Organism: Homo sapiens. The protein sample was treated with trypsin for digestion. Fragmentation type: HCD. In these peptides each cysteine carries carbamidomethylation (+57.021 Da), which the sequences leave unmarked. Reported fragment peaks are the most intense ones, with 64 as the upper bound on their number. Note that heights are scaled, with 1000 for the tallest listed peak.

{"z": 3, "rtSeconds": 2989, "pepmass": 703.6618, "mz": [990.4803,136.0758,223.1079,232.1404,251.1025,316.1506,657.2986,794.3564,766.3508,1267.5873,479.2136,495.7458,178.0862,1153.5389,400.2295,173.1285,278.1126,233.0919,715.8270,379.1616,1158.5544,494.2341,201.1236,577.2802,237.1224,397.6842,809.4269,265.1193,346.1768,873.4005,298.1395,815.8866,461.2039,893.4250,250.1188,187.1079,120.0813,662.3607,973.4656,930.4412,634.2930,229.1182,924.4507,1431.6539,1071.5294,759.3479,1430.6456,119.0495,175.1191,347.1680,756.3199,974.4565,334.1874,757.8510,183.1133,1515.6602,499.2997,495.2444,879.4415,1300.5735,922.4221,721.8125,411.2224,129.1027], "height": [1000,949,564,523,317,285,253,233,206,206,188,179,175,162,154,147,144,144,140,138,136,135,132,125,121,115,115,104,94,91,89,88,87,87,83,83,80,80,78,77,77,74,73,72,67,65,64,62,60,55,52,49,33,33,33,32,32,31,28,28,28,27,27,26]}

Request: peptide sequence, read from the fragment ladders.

The precursor ion (m/z 703.6618, charge 3+) has a neutral mass of 2107.964 Da.

The y ladder begins at 19.018 (water plus a proton) and is read from the C-terminus:
y1 175.1191: +156.1013 = R
y2 232.1404: +57.0213 = G
y3 347.1680: +115.0276 = D
y4 494.2341: +147.0661 = F
y5 657.2986: +163.0645 = Y
y6 794.3564: +137.0578 = H
y7 893.4250: +99.0686 = V
y8 990.4803: +97.0553 = P
y9 1153.5389: +163.0586 = Y
y10 1267.5873: +114.0484 = N
y11 1430.6456: +163.0583 = Y
Gap between the last y ion and the whole peptide (MH+): 678.33 = a gap, not read here

With a proton (1.007) as the starting point, the b ladder from the N-terminus reads:
b2 251.1025: +250.0952 = tentatively S + Y, order unknown
b4 479.2136: +228.1111 = tentatively D + L/I, or E + V, or M + P, order unknown

Given the precursor mass, the b ion at 479.2136 and the y ion at 1430.6456 break bonds that are 200.12 apart: tentatively L/I + S, or T + V, order unknown

From these steps alone: [gap 250.0952][gap 228.1111][gap 200.12]YNYPVHYFDGR.

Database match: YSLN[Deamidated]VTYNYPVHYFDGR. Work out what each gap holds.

YS accounts for the 250.0952 gap (calc. 250.095).
LN[Deamidated] accounts for the 228.1111 gap (calc. 228.111).
VT accounts for the 200.12 gap (calc. 200.116).
The peptide's calculated mass is 2107.964 Da.

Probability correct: 0.99
Peak assignments:
175.1191  y1
232.1404  y2
347.1680  y3
494.2341  y4
657.2986  y5
794.3564  y6
397.6842  y6++
893.4250  y7
990.4803  y8
495.7458  y8++
1153.5389  y9
577.2802  y9++
1267.5873  y10
634.2930  y10++
1430.6456  y11
715.8270  y11++
766.3508  y12++
815.8866  y13++
873.4005  y14++
973.4656  y16++
251.1025  b2
479.2136  b4
233.0919  b2-H2O
346.1768  b3-H2O
461.2039  b4-H2O
223.1079  a2
173.1285  SL-CO internal
183.1133  SL-H2O internal
201.1236  SL internal
229.1182  LN[Deamidated] internal
237.1224  TY-CO internal
250.1188  YN-CO internal
265.1193  TY internal
278.1126  YN internal
298.1395  SLN[Deamidated]-H2O internal
316.1506  SLN[Deamidated] internal
334.1874  PVH internal
379.1616  TYN internal
759.3479  PVHYFD internal
120.0813  immonium F
136.0758  immonium Y
1431.6539  y11 M+1